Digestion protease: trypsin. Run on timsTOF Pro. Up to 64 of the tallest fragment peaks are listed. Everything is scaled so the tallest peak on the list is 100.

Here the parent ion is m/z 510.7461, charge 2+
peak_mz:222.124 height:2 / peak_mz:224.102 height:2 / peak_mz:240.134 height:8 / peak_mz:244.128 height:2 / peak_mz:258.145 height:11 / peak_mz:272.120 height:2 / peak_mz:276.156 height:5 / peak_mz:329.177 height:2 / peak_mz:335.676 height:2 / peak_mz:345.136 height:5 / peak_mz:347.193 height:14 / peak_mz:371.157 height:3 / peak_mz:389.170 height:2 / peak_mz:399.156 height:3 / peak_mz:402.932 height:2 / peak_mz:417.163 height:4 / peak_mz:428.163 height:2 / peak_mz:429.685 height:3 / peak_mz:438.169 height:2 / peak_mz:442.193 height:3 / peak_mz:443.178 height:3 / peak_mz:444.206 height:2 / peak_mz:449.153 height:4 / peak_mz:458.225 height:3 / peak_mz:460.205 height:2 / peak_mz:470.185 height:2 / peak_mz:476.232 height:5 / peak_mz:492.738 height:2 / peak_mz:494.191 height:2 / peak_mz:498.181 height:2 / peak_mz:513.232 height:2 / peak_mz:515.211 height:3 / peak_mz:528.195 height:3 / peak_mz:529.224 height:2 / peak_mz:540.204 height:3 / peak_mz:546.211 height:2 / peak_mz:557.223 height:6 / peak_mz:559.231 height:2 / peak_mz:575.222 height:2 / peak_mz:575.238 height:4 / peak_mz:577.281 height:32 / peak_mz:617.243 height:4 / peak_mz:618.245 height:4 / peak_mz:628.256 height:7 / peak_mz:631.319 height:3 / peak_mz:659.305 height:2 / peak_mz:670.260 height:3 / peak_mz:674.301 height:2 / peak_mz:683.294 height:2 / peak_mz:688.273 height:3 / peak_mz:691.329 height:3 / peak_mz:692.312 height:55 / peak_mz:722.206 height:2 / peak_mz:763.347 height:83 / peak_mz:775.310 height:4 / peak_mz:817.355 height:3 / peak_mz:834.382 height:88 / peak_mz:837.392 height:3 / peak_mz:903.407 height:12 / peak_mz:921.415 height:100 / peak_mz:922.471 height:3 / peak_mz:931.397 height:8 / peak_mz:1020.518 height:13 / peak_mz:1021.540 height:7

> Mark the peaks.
[(276.16, "y2"), (347.19, "y3"), (476.23, "y4"), (577.28, "y5"), (692.31, "y6"), (763.35, "y7"), (834.38, "y8"), (921.42, "y9"), (258.15, "b3"), (329.18, "b4"), (444.21, "b5"), (674.30, "b7"), (458.23, "y4-H2O"), (817.36, "y8-NH3"), (903.41, "y9-H2O"), (240.13, "b3-H2O"), (417.16, "ADTE internal")]

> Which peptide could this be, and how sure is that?
VSAADTEAEK, 99%

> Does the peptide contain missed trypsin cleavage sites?
No site was missed.

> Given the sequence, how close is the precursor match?
Computed m/z 510.7458, giving +0.5 ppm error.

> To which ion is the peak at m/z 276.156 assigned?
m/z 276.156 corresponds to y2, i.e. the last 2 residues (EK), charge 1+.

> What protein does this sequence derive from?
Uncharacterized protein (CCNA_01084, A0A0H3C8L3), residues 116 to 125.